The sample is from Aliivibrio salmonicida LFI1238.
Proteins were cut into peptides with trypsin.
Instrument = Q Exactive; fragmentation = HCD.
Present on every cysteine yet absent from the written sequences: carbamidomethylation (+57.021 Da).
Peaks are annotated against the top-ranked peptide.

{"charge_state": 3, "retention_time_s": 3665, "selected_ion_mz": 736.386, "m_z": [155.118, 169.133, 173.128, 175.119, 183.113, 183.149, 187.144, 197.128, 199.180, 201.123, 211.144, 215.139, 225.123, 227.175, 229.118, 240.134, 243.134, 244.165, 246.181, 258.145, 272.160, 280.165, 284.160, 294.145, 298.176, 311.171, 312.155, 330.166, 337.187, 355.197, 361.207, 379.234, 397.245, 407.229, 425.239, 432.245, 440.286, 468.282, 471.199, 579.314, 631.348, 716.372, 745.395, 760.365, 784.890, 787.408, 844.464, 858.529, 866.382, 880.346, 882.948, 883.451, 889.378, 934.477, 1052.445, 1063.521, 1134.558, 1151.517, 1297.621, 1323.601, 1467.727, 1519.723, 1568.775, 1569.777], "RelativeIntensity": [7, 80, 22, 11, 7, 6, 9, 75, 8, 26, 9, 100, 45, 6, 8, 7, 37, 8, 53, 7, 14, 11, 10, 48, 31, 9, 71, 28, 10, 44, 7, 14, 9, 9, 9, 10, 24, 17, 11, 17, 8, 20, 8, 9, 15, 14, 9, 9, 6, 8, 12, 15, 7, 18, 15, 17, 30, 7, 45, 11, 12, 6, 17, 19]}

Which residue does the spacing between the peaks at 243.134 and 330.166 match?
A residue mass of 87.032, that of serine (S), matches the observed gap of 87.032.

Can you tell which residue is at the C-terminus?
Lysine, i.e. K.

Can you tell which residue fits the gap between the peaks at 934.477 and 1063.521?
It works out to 129.044, which fits glutamate (E) (residue mass 129.043).

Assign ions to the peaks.
215.14 a2; 169.13 internal-PV-CO; 197.13 internal-PV; 312.16 b3-H2O; 246.18 y2; 1297.62 y11; 225.12 b2-H2O; 355.20 internal-PVTG; 243.13 b2; 298.18 internal-SLP; 1134.56 y10; 330.17 b3; 201.12 internal-LS; 173.13 internal-LS-CO; 716.37 y6; 1569.78 y14 isotope; 934.48 y8; 468.28 internal-PVTGI; 1568.78 y14; 1063.52 y9; 579.31 y5; 883.45 y16^2 isotope; 784.89 y14^2; 272.16 internal-TGI; 787.41 y7; 1467.73 y13; 882.95 y16^2; 280.17 internal-SLP-H2O; 471.20 internal-HFAD; 432.25 y4; 397.25 internal-SLPV; 425.24 b4-H2O; 211.14 internal-LP; 631.35 internal-PVTGIY; 361.21 y3; 183.11 internal-LS-H2O; 240.13 internal-VTG-H2O; 258.15 internal-VTG; 183.15 internal-LP-CO

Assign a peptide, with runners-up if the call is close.
ELSLPVTGIYAEFAHFADVK 99%

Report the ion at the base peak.
For m/z 215.139, the assignment is a2: the first 2 residues (EL), charge 1+, minus CO.

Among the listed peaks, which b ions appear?
b2 and b3.

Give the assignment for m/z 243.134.
That peak, m/z 243.134, is b2: the first 2 residues (EL), charge 1+.

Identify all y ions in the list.
y2, y3, y4, y5, y6, y7, y8, y9, y10, y11, y13, y14 and y16.